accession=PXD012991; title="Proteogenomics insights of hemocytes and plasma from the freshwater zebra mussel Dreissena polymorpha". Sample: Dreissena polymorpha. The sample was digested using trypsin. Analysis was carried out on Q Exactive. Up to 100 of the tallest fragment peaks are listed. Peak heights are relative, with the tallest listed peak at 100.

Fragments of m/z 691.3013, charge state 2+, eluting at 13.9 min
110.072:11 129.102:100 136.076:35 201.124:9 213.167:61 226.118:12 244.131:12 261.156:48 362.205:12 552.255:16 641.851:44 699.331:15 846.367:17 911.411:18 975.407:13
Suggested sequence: YDKEM[Oxidation]SSYTGGK, very strong
Modified residues: oxidation on M5; Calculated monoisotopic mass: 1380.5867 Da; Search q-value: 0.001; Measured neutral mass: 1380.588 Da; Order not fixed by the main ion series: Y1-D2, S6-Y8, G10-K12
Interpreted peaks: 129.102: y1-H2O | 136.076: imm(Y) | 244.131: y3-NH3 | 261.156: y3 | 362.205: y4 | 552.255: y10++ | 699.331: y7 | 846.367: y8 | 911.411: y9-CH4SO | 975.407: y9